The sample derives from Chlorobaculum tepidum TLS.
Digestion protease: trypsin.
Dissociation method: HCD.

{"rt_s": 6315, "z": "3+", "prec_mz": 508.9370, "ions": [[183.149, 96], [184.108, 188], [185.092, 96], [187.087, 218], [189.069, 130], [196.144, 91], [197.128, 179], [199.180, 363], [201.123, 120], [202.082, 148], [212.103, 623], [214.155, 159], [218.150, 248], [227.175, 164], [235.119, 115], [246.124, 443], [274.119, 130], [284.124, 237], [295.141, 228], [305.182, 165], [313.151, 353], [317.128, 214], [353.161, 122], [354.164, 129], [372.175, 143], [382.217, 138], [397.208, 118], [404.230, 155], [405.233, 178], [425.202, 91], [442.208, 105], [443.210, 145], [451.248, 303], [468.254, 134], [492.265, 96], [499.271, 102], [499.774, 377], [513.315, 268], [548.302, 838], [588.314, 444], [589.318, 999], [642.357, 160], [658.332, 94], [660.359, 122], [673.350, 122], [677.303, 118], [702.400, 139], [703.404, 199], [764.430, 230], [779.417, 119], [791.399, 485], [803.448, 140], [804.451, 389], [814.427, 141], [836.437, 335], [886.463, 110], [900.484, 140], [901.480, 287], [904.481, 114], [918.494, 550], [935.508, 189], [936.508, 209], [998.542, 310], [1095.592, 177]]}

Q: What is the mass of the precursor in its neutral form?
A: 1523.789 Da, found by subtracting 1.00728 from the m/z and multiplying the difference by 3.

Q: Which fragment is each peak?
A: 305.182: y3 | 764.430: y7 | 451.248: y8(2+) | 998.542: y9 | 499.774: y9(2+) | 1095.592: y10 | 548.302: y10(2+) | 189.069: b2 | 317.128: b3 | 201.123: y4-NH3(2+) | 660.359: y12-NH3(2+)

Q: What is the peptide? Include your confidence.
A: GMQLPPHAQFIGTK, very strong
Likely co-fragmented peptide: SWNSIVGHEPQLR, charge 3, m/z 508.26; its peaks: 274.119: b2 | 513.315: y4 | 642.357: y5 | 779.417: y6 | 836.437: y7 | 935.508: y8